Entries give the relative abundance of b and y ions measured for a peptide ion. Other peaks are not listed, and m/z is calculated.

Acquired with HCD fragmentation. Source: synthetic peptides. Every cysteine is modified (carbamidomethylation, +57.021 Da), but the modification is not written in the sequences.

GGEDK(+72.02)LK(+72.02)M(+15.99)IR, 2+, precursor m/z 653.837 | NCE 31
115.050 320 b2
175.119 956 y1
244.093 340 b3
288.203 292 y2
359.120 136 b4
374.723 53 y5^2
435.238 622 y3
474.781 46 y6^2
532.294 49 y7^2
559.236 117 b5
596.816 37 y8^2
625.326 142 y9^2
635.354 999 y4
672.320 202 b6
748.439 990 y5
948.555 234 y6
1019.471 52 b8
1063.582 159 y7
1132.555 3 b9
1192.624 13 y8

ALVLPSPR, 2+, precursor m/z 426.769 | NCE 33
175.119 142 y1
185.128 874 b2
228.632 121 y4^2
272.172 73 y2
284.197 199 b3
285.174 8 y5^2
359.204 51 y3
456.257 999 y4
569.341 375 y5
668.409 450 y6

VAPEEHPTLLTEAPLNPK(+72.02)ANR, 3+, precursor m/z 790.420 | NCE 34
171.113 96 b2
175.119 75 y1
289.162 23 y2
329.188 122 y5^2
360.199 56 y3
386.209 34 y6^2
487.751 12 b9^2
491.277 175 y8^2
526.796 26 y9^2
544.293 11 b10^2
560.315 29 y4
594.817 10 b11^2
657.368 526 y5
663.310 89 b6
760.362 13 b7
771.411 346 y6
861.410 23 b8
884.495 173 y7
974.494 77 b9
981.548 999 y8
1052.585 142 y9
1087.578 99 b10
1100.074 37 y19^2
1181.627 64 y10
1188.626 33 b11
1282.675 57 y11
1317.668 77 b12
1388.706 144 b13
1706.944 34 y15
1712.885 11 b16

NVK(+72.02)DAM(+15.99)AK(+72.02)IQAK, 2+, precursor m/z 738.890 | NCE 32
147.113 562 y1
214.119 453 b2
218.150 773 y2
346.208 468 y3
414.235 999 b3
459.293 566 y4
529.262 146 b4
600.299 319 b5
632.334 306 y10^2
659.409 364 y5
730.446 356 y6
747.334 115 b6
818.371 79 b7
877.481 327 y7
948.518 304 y8
1018.487 95 b8
1063.545 678 y9
1131.571 13 b9
1263.661 735 y10

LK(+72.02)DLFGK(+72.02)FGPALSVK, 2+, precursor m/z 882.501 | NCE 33
147.113 94 y1
246.181 59 y2
314.207 358 b2
333.213 245 y3
429.234 999 b3
446.297 123 y4
517.334 18 y5
542.318 99 b4
547.300 5 b8^2
611.845 4 y11^2
614.387 244 y6
671.409 459 y7
689.387 36 b5
746.408 23 b6
818.477 417 y8
946.524 19 b7
1018.593 99 y9
1075.615 606 y10
1093.593 10 b8
1150.614 12 b9
1222.683 379 y11
1318.704 6 b11
1335.767 106 y12
1450.794 289 y13
1650.910 5 y14

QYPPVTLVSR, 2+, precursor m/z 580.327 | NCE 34
175.119 179 y1
262.151 21 y2
292.129 59 b2
361.219 40 y3
386.240 228 y7^2
389.182 33 b3
434.766 953 y8^2
474.303 44 y4
575.351 226 y5
674.420 95 y6
771.472 529 y7
868.525 999 y8
898.503 14 b8

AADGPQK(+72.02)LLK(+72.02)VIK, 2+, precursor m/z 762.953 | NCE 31
143.081 227 b2
147.113 999 y1
258.108 390 b3
260.197 230 y2
315.130 33 b4
359.265 134 y3
412.183 25 b5
427.224 40 b8^2
540.241 51 b6
557.366 18 y8^2
559.381 197 y4
583.824 27 b10^2
605.892 233 y9^2
634.403 58 y10^2
672.465 200 y5
785.549 190 y6
853.441 221 b8
985.666 129 y7
1113.724 15 y8
1166.642 22 b10
1210.777 82 y9
1265.710 5 b11

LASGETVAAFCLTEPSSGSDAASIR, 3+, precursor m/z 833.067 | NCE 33
175.119 91 y1
185.128 57 b2
272.160 19 b3
288.203 23 y2
329.182 9 b4
375.235 40 y3
446.272 32 y4
458.225 24 b5
517.309 161 y5
524.257 238 y11^2
559.272 20 b6
632.336 46 y6
658.341 49 b7
719.368 56 y7
729.378 37 b8
776.390 145 y8
800.415 78 b9
863.422 168 y9
947.483 41 b10
950.454 193 y10
1047.506 999 y11
1107.514 33 b11
1176.549 90 y12
1220.598 9 b12
1277.597 124 y13
1390.681 32 y14
1550.712 8 y15

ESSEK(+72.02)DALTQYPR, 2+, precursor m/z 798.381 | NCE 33
175.119 156 y1
217.082 135 b2
272.172 502 y2
433.157 34 b4
435.235 270 y3
563.294 185 y4
664.341 662 y5
777.425 376 y6
848.462 554 y7
963.489 999 y8
1163.605 418 y9
1292.648 128 y10
1379.680 73 y11